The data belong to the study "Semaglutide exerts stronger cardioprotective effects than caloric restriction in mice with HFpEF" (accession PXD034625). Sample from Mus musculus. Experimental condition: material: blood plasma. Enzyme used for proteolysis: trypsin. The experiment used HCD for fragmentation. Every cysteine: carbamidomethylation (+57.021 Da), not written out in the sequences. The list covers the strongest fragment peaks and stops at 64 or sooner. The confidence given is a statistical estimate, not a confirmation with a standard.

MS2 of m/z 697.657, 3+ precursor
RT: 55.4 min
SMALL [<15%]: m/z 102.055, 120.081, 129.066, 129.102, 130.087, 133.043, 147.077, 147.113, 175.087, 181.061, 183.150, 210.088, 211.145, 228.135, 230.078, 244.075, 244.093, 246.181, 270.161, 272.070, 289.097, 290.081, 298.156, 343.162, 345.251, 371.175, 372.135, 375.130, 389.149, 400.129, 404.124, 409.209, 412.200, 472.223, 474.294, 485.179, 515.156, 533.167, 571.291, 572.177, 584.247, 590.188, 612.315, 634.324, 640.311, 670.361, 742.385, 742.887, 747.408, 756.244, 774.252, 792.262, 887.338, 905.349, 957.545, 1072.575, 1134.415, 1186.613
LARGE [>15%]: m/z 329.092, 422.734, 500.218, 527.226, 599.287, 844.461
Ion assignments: y7 at 844.461 | internal PLCEV at 599.287 | internal PLCE at 500.218 | y7++ at 422.734 | b3-H2O at 329.092 | y5 at 634.324 | b2-H2O at 272.070 | internal GA at 129.066 | y1 at 147.113 | y6 at 747.408 | internal ND at 230.078 | internal IP-CO at 183.150 | internal CEV at 389.149 | b5-H2O at 515.156 | b2 at 290.081 | b7 at 792.262 | internal PLC at 371.175 | b4-H2O at 400.129 | internal IND at 343.162 | b6 at 590.188 | b6-H2O at 572.177 | y10 at 1186.613 | y1-H2O at 129.102 | y12-H2O++ M+1 at 742.887 | b7-H2O at 774.252 | internal IP at 211.145 | y8 at 957.545 | y1-NH3 at 130.087 | y12-H2O++ at 742.385 | internal CGA at 289.097 | internal GAD at 244.093 | y2 at 246.181 | b10 at 1134.415 | a1 at 102.055 | imm. C(cam) at 133.043 | b8 at 905.349 | internal IN at 228.135 | y4 at 474.294 | y9 at 1072.575 | internal DGW[+15.9949] at 375.130 | b5 at 533.167 | internal CGAD at 404.124 | b8-H2O at 887.338 | y3 at 345.251
Leading candidate: ECGADGW[+15.9949]INDIPLCEVVK
ID confidence: 90%
Chemical formula: C89H139N23O31S2; Matched intensity: 78%; Protein: Complement factor H (Cfh, P06909); Precursor neutral mass: 2089.949 Da; Residues whose order the peaks leave open: E1-C2, G3-D5